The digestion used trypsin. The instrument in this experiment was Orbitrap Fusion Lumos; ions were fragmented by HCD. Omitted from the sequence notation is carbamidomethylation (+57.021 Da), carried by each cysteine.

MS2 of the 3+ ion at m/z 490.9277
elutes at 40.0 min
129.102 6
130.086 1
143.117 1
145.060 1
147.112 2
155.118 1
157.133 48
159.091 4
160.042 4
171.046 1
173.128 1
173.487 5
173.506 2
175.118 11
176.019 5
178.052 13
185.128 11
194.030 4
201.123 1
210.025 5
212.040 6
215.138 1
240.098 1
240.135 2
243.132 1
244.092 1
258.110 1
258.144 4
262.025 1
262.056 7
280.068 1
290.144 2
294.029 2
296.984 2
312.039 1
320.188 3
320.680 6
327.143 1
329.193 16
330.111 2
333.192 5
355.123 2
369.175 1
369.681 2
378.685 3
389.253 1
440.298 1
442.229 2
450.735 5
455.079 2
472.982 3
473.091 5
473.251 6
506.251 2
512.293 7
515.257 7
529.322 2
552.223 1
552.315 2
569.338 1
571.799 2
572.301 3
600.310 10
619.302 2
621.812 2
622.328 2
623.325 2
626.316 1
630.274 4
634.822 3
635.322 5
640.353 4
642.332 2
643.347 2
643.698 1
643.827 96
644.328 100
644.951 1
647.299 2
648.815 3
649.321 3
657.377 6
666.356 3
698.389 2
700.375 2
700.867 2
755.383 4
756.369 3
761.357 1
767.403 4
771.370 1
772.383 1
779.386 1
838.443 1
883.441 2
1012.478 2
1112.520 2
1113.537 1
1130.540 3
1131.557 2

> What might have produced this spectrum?
AISGLEQDQPTRR 99%

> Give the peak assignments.
y1 (175.118) | y4 (529.322) | y5 (657.377) | y5++ (329.193) | y7++ (450.735) | y8++ (515.257) | y9++ (571.799) | y10++ (600.310) | y11++ (643.827) | y12++ (700.375) | b2 (185.128) | y4-NH3 (512.293) | y5-NH3 (640.353) | y5-H2O++ (320.188) | y5-NH3++ (320.680) | y6-NH3 (755.383) | y7-NH3 (883.441) | y7-NH3++ (442.229) | y8-NH3 (1012.478) | y8-H2O++ (506.251) | y11-H2O++ (634.822) | y11-NH3++ (635.322) | a2 (157.133) | internal-IS-CO (173.128) | internal-IS (201.123) | internal-LE-CO (215.138) | internal-EQ-H2O (240.098) | internal-ISG-H2O (240.135) | internal-LE (243.132) | internal-QD (244.092) | internal-EQ (258.110) | internal-ISG (258.144) | y9++ isotope (572.301) | y11++ isotope (644.328)
Probably mixed in: GSATNYITR, charge 2, m/z 491.75; its peaks: b2 (145.060) | y3 (389.253) | y4 (552.315) | y5 (666.356) | y6 (767.403) | y7 (838.443)